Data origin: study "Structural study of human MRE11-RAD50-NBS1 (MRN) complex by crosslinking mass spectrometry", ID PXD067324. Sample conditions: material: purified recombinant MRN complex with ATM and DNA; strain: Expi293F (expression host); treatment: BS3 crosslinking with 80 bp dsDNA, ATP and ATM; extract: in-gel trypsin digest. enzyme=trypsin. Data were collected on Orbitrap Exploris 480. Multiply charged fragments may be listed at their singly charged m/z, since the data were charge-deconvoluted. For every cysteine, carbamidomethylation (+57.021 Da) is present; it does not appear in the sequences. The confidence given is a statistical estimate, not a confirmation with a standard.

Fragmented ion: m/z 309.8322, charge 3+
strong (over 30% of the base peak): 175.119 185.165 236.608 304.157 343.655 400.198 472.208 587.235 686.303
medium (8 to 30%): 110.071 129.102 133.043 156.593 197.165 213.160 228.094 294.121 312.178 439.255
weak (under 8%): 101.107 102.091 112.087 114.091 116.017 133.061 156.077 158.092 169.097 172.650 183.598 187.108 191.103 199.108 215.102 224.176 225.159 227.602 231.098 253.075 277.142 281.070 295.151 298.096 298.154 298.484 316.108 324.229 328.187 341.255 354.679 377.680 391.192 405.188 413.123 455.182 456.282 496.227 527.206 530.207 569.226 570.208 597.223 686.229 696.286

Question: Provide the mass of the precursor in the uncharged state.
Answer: In daltons, 926.475, from (m/z − 1.00728) × 3.

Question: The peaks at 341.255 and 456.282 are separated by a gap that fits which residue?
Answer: A difference of 115.027 is observed; it matches aspartate (D), residue mass 115.027.

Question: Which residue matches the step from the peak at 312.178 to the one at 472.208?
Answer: They sit 160.030 apart, and that matches cysteine (C) with carbamidomethylation (residue mass 160.031).

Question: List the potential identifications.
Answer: KLVDCHR, probability 99%

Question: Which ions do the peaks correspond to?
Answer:
a1	101.107
immonium H	110.071
immonium R-NH3	112.087
immonium C(cam)	133.043
y2^2	156.593
y1-NH3	158.092
y1	175.119
internal LV-CO	185.165
internal VD-CO	187.108
internal LV	213.160
internal VD	215.102
b2-H2O	224.176
b2-NH3	225.159
y3-NH3^2	228.094
y3^2	236.608
y4^2	294.121
y2-NH3	295.151
internal CH	298.096
precursor-NH3^3	304.157
y2	312.178
b3-NH3	324.229
internal LVD	328.187
b3	341.255
y5^2	343.655
y6-H2O^2	391.192
y6^2	400.198
internal DCH	413.123
b4-NH3	439.255
y3-NH3	455.182
b4	456.282
y3	472.208
y4-H2O	569.226
y4-NH3	570.208
y4	587.235
y5	686.303

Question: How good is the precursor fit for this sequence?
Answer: The calculated value is m/z 309.8325, and the resulting error is -0.9 ppm.